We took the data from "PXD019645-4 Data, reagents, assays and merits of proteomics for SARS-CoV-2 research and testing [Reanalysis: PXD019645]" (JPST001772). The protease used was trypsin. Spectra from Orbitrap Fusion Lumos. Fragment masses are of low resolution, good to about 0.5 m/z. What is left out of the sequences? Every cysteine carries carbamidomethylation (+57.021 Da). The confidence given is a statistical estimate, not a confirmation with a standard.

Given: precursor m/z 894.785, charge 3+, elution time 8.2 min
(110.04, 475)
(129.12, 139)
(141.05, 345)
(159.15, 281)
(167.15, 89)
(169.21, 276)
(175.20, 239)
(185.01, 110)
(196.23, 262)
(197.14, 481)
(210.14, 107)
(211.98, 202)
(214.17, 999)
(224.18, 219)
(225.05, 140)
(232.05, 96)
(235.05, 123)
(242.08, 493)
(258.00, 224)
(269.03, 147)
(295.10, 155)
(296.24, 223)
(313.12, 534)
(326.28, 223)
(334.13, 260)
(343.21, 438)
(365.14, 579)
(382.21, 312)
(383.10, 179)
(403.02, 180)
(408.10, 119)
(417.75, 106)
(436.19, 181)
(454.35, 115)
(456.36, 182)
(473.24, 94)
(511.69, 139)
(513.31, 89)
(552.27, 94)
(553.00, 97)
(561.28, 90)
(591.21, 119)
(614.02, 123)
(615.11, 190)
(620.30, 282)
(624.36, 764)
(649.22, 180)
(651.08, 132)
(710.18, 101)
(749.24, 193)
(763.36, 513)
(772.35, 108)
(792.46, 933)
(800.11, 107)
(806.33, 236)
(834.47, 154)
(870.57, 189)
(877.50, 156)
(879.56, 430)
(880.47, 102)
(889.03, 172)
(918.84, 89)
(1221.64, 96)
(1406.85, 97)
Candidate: QLASAGTGPCPVHPASNGTSPAPALPAR
How sure: 90%
Molecular formula: C114H184N36O37S | Theoretical neutral mass: 2681.3344 Da | Share of listed intensity explained: 50% | Cleavages seen: 11 of 27 | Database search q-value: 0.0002 | Neutral mass: 2681.333 Da
Marked peaks:
Imm-H 110.04
y1 175.20
a2 214.17
b2-H2O 224.18
b2 242.08
b3-H2O 295.10
b3-NH3 296.24
b3 313.12
y3 343.21
b4-H2O 382.21
y4 456.36
y6 624.36
y16-H2O++ 763.36
y16++ 772.35
y8 792.46
y18++ 870.57
y9 879.56
y9 isotope 880.47
parent-H2O+++ 889.03
y15 1406.85